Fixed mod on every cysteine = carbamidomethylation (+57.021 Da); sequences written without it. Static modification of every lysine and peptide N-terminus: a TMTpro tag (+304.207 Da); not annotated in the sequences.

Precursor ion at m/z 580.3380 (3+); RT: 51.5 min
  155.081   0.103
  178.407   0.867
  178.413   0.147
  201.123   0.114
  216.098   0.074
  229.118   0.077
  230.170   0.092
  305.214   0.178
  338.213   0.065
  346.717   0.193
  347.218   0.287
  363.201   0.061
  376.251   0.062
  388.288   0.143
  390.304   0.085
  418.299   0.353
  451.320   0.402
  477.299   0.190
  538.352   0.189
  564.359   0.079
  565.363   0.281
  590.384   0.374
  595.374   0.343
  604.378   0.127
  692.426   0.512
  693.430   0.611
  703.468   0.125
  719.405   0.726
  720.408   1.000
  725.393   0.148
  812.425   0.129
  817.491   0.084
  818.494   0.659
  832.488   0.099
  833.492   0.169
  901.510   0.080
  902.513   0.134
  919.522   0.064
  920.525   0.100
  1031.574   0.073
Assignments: y1 +K = 451.320, y2 +S = 538.352, y3 +G = 595.374, y4 +P = 692.426, y4²⁺ = 346.717, b1 +I = 418.299, b2 +W = 604.378, b3 +D = 719.405, b4 +I = 832.488, b5 +S = 919.522, b5-H2O = 901.510, a1 = 390.304, whole tag = 305.214
Plausible peptides: {"IWDISQPGSK": "almost certain"}
Molecular formula: C67[13C]14H129N15[15N]4O22 | Calculated monoisotopic mass: 1737.9911 Da | Matched intensity: 35% | Backbone bonds with an ion: 9 of 9 | Source protein: Transducin-like enhancer protein 3 (TLE3, Q04726) | Protein positions: 511-520 | Precursor neutral mass: 1737.992 Da | Stretches of unproven order: none

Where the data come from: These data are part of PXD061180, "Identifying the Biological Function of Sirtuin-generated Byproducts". Organism: Homo sapiens. Sample details: strain: HCT116; material: cell lysate; extract: soluble fraction after 48-58 °C heat gradient; multiplexed treatments: water control, O-acetyl-ADP-ribose, ADP-ribose, nicotinamide, NAD, AMP (1 mM each). Digestion of the proteins employed trypsin. Spectra were acquired by HCD fragmentation; the instrument was Orbitrap Fusion Lumos.